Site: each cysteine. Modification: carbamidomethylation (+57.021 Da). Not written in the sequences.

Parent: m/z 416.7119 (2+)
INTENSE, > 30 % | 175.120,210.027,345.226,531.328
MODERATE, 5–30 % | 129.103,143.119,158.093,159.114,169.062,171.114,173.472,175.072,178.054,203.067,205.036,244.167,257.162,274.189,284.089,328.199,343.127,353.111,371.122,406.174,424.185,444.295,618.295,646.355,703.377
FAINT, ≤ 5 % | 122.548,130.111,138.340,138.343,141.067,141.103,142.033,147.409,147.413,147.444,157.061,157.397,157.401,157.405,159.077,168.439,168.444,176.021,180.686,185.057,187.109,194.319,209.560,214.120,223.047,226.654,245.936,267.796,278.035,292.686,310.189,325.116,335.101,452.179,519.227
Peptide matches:
  EGDSVAVR (confident, 99%)
Mods: none; Precursor error: +0.7 ppm; Explained intensity: 60%; Bonds covered: 7 of 7; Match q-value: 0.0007; Organism: Kuenenia stuttgartiensis; Measured neutral mass: 831.409 Da; Stretches of unproven order: none
Fragment matches: 175.120 y1 | 274.189 y2 | 345.226 y3 | 444.295 y4 | 531.328 y5 | 646.355 y6 | 703.377 y7 | 158.093 y1-NH3 | 257.162 y2-NH3 | 328.199 y3-NH3 | 169.062 b2-H2O | 284.089 b3-H2O | 371.122 b4-H2O | 159.077 a2 | 143.119 int VA-CO | 159.114 int SV-CO | 171.114 int VA | 175.072 int DS-CO | 185.057 int DS-H2O | 187.109 int SV | 203.067 int DS

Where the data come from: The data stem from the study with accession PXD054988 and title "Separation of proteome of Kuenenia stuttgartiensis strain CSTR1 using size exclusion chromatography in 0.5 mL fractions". Taxon: Candidatus Kuenenia stuttgartensis. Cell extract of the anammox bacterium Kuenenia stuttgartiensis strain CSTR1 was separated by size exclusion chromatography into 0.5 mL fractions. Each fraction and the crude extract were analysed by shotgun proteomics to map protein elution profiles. The sample: run type: fraction series; strain: CSTR1; material: cell extract; extract: size exclusion fraction F4 (0.5 mL); fraction: F4. Proteins were digested with trypsin. Peptides were fragmented with HCD and the spectra were recorded on Orbitrap Fusion.